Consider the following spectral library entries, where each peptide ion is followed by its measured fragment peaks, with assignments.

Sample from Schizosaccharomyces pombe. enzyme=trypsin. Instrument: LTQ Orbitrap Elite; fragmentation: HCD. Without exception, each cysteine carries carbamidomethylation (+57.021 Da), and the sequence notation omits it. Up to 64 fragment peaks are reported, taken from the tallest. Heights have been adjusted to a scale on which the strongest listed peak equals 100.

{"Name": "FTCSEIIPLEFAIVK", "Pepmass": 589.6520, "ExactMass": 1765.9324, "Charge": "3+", "peak_list": [[120.08,4,"F immonium"],[147.11,4,"y1"],[148.54,1],[183.15,10,"internal-IP-CO"],[211.14,8,"internal-IP"],[234.24,1],[246.18,4,"y2"],[249.12,1,"b2"],[253.32,1],[330.16,2,"internal-SEI"],[335.36,2],[340.19,5,"internal-PLE"],[348.16,2,"internal-EFA"],[359.10,2,"internal-CSE-H2O"],[359.26,3,"y3"],[370.30,2],[377.11,5,"internal-CSE"],[409.15,3,"b3"],[430.30,3,"y4"],[458.78,91,"y8^2"],[459.22,2],[460.15,2],[460.73,1],[461.24,4,"internal-LEFA"],[476.25,3],[478.16,4,"internal-TCSE"],[490.19,7,"internal-CSEI"],[515.32,2,"y9^2"],[548.62,1],[552.07,1],[558.29,9,"internal-PLEFA"],[564.25,1],[573.23,3],[575.66,1],[577.37,6,"y5"],[580.21,3],[597.23,3,"a5"],[607.22,11,"b5-H2O"],[625.23,27,"b5"],[629.29,2],[643.38,3],[652.86,2],[671.38,10,"internal-PLEFAI"],[672.48,2],[692.30,2],[693.29,4],[702.29,3],[706.41,21,"y6"],[710.31,8,"a6"],[720.30,20,"b6-H2O"],[738.31,38,"b6"],[770.44,4],[819.50,16,"y7"],[833.39,4,"b7-H2O"],[851.40,8,"b7"],[852.39,2],[898.55,2],[916.55,100,"y8"],[940.67,2],[1029.63,3,"y9"],[1040.20,2],[1190.98,2],[1521.89,2],[1736.09,2]]}
Estimated confidence: almost certain, 99%

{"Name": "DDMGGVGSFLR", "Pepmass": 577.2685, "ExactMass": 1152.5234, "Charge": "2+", "peak_list": [[175.12,5,"y1"],[185.06,5],[189.07,3,"internal-MG"],[203.07,9,"a2"],[219.08,2,"internal-DM-CO"],[231.06,24,"b2"],[246.09,3,"internal-MGG"],[247.07,1,"internal-DM"],[268.09,2],[288.08,1],[288.20,3,"y2"],[317.16,5],[329.14,2],[332.09,4],[334.11,2,"a3"],[344.09,2,"b3-H2O"],[345.10,1],[345.16,3,"internal-MGGV"],[362.10,7,"b3"],[389.11,2],[400.15,4],[401.11,2,"b4-H2O"],[416.15,2],[419.12,5,"b4"],[435.27,4,"y3"],[444.17,1],[453.24,2,"y9-H2O^2"],[458.13,4,"b5-H2O"],[460.19,1],[462.24,9,"y9^2"],[473.17,2],[476.14,11,"b5"],[499.21,2],[522.30,7,"y4"],[524.74,2],[529.20,1],[530.19,1],[547.22,5,"a6"],[553.27,2],[557.20,1,"b6-H2O"],[559.26,1],[568.26,5,"precursor-H2O^2"],[575.21,3,"b6"],[579.32,74,"y5"],[678.39,17,"y6"],[735.41,35,"y7"],[792.44,100,"y8"],[923.47,16,"y9"],[1048.49,2]]}
Estimated confidence: almost certain, 99%

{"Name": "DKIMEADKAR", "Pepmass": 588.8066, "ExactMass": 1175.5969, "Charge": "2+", "peak_list": [[123.23,2],[129.10,20],[129.56,2],[130.09,2],[132.21,2],[135.24,2],[175.12,9,"y1"],[198.88,2],[209.09,7],[226.12,30,"b2-H2O"],[244.13,51,"b2"],[270.18,2],[308.27,5],[312.08,3],[316.79,3],[329.22,7,"a3"],[339.20,15,"b3-H2O"],[343.56,3],[357.21,40,"b3"],[374.25,16,"y3"],[374.90,5],[401.22,4],[436.07,2],[451.09,3],[452.88,19],[467.24,25,"y8^2"],[484.60,3],[488.25,14,"b4"],[489.28,8,"y4"],[503.92,3],[519.24,3],[524.74,3],[525.23,4],[531.29,35,"y9^2"],[559.31,5],[560.31,19,"y5"],[571.81,3],[579.80,28,"precursor-H2O^2"],[580.30,35,"precursor-H2O^2 isotope"],[617.29,6,"b5"],[620.09,3],[624.75,3],[689.36,36,"y6"],[803.36,9,"b7"],[820.40,100,"y7"],[907.02,3],[928.67,2],[933.48,68,"y8"],[1002.48,5,"b9"],[1033.30,3]]}
Estimated confidence: almost certain, 99%

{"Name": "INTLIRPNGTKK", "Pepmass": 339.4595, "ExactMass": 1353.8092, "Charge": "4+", "peak_list": [[120.08,3],[129.10,16,"y1-H2O"],[130.09,5,"y1-NH3"],[143.08,4],[147.11,14,"y1"],[169.13,3],[171.08,8],[183.11,5,"y5^3"],[187.14,17],[188.10,16,"internal-NT-CO"],[198.09,3,"internal-NT-H2O"],[216.10,9,"internal-NT"],[217.29,3],[228.13,6,"b2"],[241.13,4],[251.10,5],[284.16,6],[311.17,3,"b3-H2O"],[321.14,3],[328.20,7],[344.63,3],[357.05,7],[376.57,7,"y10^3"],[379.89,5],[382.55,3],[382.89,3],[388.56,12],[389.23,10],[393.57,7],[393.91,7],[399.98,3],[400.74,11,"y7^2"],[402.58,4],[402.90,5],[403.23,6],[403.57,8],[408.58,19],[408.91,38],[409.20,12],[409.25,12],[409.58,5],[431.66,3],[448.28,4,"y8-H2O^2"],[448.77,4,"y8-NH3^2"],[455.72,3],[457.28,100,"y8^2"],[457.33,3],[464.23,7],[464.73,3],[486.30,3],[505.31,4,"y9-NH3^2"],[508.27,5],[513.82,61,"y9^2"],[555.34,5,"b5"],[555.84,5],[560.34,3],[564.35,17,"y10^2"],[569.34,21],[572.43,3],[767.45,5],[880.51,4],[966.18,3],[1230.66,3],[1231.73,3]]}
Estimated confidence: almost certain, 99%

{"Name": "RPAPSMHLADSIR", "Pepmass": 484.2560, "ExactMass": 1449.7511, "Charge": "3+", "peak_list": [[154.73,2],[157.11,4,"y1-H2O"],[157.13,2],[158.09,4,"y1-NH3"],[175.12,16,"y1"],[176.12,2],[213.09,5],[231.10,10],[235.10,2],[241.08,10],[258.16,2],[259.09,15],[293.27,2],[303.18,12],[305.15,3],[312.16,5],[325.20,3,"b3"],[340.15,11],[354.69,10],[358.16,2],[364.16,4],[375.20,15],[375.23,14],[375.70,9],[389.19,100,"b7^2"],[406.22,31,"y7^2"],[427.00,2],[431.74,6],[445.74,30,"b8^2"],[452.92,2],[464.58,10],[464.91,5],[465.57,4],[470.23,3],[471.74,3,"y8^2"],[475.69,2],[478.20,3],[478.26,15,"precursor-H2O^3"],[478.58,16,"precursor-NH3^3"],[481.25,9,"b9^2"],[490.26,19,"y4"],[496.22,32],[509.28,14,"b5"],[538.77,14,"b10^2"],[561.30,90,"y5"],[563.79,8,"y10^2"],[573.28,5,"b11-H2O^2"],[582.28,6,"b11^2"],[609.30,33],[612.33,15,"a6"],[640.32,87,"b6"],[647.83,9,"y12^2"],[674.38,73,"y6"],[696.36,7],[696.86,9],[708.36,22],[777.38,16,"b7"],[811.44,9,"y7"],[814.84,2],[816.49,2],[854.01,3],[896.60,3],[1221.85,2],[1344.38,2]]}
Estimated confidence: almost certain, 99%